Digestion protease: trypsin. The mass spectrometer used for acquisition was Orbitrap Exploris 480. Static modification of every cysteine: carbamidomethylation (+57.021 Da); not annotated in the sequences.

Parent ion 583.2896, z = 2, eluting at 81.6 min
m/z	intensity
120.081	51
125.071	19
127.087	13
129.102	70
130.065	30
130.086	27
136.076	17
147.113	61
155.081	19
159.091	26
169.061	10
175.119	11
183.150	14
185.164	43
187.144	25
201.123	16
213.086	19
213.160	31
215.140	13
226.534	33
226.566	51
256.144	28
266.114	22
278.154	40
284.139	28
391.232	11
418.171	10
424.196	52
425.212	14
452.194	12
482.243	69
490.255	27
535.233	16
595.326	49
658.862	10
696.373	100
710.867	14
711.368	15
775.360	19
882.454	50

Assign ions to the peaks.
y1 +K (147.113), y2 +M (278.154), y4 +GF (482.243), y5 +I (595.326), y6 +T (696.373), y7 +W (882.454), y8++ +P (490.255), y1-H2O (129.102), y1-NH3 (130.086), b2-H2O (169.061), b3-H2O (266.114), b4-H2O (452.194), internal-GP-CO (127.087), internal-GP (155.081), internal-TI-CO (187.144), internal-TI (215.140), internal-PW-CO (256.144), internal-PW (284.139), F immonium (120.081), W immonium (159.091)

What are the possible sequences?
EGPWTIGFMK
Probability correct: 99%
Close rivals: none

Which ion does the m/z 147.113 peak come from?
The annotation at m/z 147.113 is y1, which stands for the last residue (K), charge 1+.

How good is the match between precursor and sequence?
The calculated value is m/z 583.2892, and the resulting error is +0.8 ppm.